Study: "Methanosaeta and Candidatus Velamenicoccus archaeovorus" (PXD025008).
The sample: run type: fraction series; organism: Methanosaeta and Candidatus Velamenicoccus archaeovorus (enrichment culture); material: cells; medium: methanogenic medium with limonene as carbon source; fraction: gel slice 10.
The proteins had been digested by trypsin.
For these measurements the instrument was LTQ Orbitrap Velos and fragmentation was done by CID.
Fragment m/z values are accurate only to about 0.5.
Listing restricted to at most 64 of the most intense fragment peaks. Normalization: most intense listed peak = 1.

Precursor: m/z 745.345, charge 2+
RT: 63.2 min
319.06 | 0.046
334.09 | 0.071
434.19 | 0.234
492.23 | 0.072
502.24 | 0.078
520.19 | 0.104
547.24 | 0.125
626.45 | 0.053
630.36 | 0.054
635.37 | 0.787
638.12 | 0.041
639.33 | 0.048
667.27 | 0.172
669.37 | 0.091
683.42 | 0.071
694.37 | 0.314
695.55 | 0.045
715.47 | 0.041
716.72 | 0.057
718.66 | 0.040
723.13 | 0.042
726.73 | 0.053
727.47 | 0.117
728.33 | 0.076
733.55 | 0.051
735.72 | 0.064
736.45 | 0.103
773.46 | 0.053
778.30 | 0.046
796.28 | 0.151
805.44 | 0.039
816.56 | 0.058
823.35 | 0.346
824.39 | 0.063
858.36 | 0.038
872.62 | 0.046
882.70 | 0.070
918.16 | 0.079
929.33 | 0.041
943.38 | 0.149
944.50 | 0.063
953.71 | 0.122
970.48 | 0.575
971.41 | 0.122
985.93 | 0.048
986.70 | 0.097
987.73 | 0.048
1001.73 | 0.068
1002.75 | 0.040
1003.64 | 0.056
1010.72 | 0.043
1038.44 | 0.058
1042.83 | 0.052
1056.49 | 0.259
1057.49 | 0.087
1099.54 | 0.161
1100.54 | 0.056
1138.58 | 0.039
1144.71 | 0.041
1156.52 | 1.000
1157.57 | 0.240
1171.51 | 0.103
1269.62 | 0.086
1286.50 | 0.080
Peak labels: y3 +DGK = 319.06 | y4 +D = 434.19 | y5 +I = 547.24 | y6 +F = 694.37 | y7 +E = 823.35 | y8 +F = 970.48 | y9 +E = 1099.54 | y10 +G = 1156.52 | y11 +I = 1269.62 | y11²⁺ = 635.37 | b3 +GYI = 334.09 | b5 +GE = 520.19 | b6 +F = 667.27 | b7 +E = 796.28 | b8 +F = 943.38 | b9 +I = 1056.49 | b10 +D = 1171.51 | b11 +D = 1286.50 | y7-H2O = 805.44 | y10-H2O = 1138.58 | b5-H2O = 502.24 | b7-H2O = 778.30 | b9-H2O = 1038.44 | a5 = 492.23 | a6 = 639.33 | parent-H2O²⁺ = 736.45 | y6 iso1 = 695.55 | y7 iso1 = 824.39 | b8 iso1 = 944.50 | y8 iso1 = 971.41 | b9 iso1 = 1057.49 | y9 iso1 = 1100.54 | y10 iso1 = 1157.57
First choice: GYIGEFEFIDDGK, 0.99
Modifications: none | Share of listed intensity explained: 76% | Neutral mass: 1488.675 Da